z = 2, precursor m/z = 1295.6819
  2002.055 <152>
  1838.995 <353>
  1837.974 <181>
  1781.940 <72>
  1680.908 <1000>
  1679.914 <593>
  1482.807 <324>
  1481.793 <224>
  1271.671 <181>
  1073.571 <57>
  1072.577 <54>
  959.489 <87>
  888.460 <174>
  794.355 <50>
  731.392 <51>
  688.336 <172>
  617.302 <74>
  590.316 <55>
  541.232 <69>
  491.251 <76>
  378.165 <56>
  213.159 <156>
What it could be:
1) VLVDYYGTPTPIAQLASLANQEAR - strong
PTMs: none; Monoisotopic mass: 2589.3439 Da; Precursor mass error: +2.1 ppm; Share of listed intensity explained: 84%; Cleavages seen: 11 of 23; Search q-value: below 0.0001; Source protein: Ribosome-recycling factor (frr, A0A4Y4B2C8); Protein positions: 40-63; Precursor neutral mass: 2589.349 Da
Labelled peaks: 213.159 = b2, 378.165 = int(VDY), 491.251 = int(LVDY), 541.232 = int(VDYY), 590.316 = b5, 617.302 = y5, 688.336 = y6, 888.460 = y8, 959.489 = y9, 1072.577 = y10, 1073.571 = y10 iso1, 1271.671 = y12, 1481.793 = y14, 1482.807 = y14 iso1, 1679.914 = y16, 1680.908 = y16 iso1, 1837.974 = y18

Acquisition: The biological material was derived from Microbacterium sp. Proteolytic enzyme: trypsin. Recorded on Q Exactive HF.